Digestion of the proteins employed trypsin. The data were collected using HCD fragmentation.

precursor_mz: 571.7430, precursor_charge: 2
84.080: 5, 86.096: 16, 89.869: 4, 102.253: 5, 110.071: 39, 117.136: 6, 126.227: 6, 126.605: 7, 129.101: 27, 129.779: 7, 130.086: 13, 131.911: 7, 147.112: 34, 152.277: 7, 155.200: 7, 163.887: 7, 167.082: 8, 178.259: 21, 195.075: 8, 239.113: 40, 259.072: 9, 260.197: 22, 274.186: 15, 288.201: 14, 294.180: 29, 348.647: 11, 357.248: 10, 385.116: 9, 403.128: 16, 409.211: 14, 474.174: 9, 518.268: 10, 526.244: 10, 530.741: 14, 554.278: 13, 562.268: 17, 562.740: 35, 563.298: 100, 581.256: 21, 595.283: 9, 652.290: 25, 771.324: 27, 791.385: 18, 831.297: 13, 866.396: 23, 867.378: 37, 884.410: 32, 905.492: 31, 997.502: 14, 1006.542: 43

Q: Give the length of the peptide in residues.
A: It has 11 residues.

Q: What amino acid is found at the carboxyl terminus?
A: The residue is lysine (K).

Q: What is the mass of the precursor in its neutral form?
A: Take the m/z, subtract 1.00728, multiply what remains by 2, and you get 1141.471 Da.

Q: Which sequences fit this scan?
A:
1) QM(+15.99)SGAAGDDFK, 99%

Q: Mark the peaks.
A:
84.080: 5 [imm K-NH3], 86.096: 16 [unassigned], 89.869: 4 [unassigned], 102.253: 5 [unassigned], 110.071: 39 [unassigned], 117.136: 6 [unassigned], 126.227: 6 [unassigned], 126.605: 7 [unassigned], 129.101: 27 [y1-H2O], 129.779: 7 [unassigned], 130.086: 13 [y1-NH3], 131.911: 7 [unassigned], 147.112: 34 [y1], 152.277: 7 [unassigned], 155.200: 7 [unassigned], 163.887: 7 [unassigned], 167.082: 8 [unassigned], 178.259: 21 [unassigned], 195.075: 8 [unassigned], 239.113: 40 [unassigned], 259.072: 9 [b2-NH3], 260.197: 22 [unassigned], 274.186: 15 [unassigned], 288.201: 14 [unassigned], 294.180: 29 [y2], 348.647: 11 [unassigned], 357.248: 10 [unassigned], 385.116: 9 [unassigned], 403.128: 16 [b4-NH3], 409.211: 14 [y3], 474.174: 9 [unassigned], 518.268: 10 [unassigned], 526.244: 10 [unassigned], 530.741: 14 [unassigned], 554.278: 13 [unassigned], 562.268: 17 [unassigned], 562.740: 35 [prec-H2O^2+], 563.298: 100 [unassigned], 581.256: 21 [y5], 595.283: 9 [unassigned], 652.290: 25 [y6], 771.324: 27 [unassigned], 791.385: 18 [unassigned], 831.297: 13 [b9-H2O], 866.396: 23 [unassigned], 867.378: 37 [y9], 884.410: 32 [unassigned], 905.492: 31 [unassigned], 997.502: 14 [unassigned], 1006.542: 43 [unassigned]
Probable co-eluting peptide: HTESTASGIIK, charge 2, m/z 572.30; its peaks: 239.113 b2; 260.197 y2; 771.324 b8; 884.410 b9; 905.492 y9; 1006.542 y10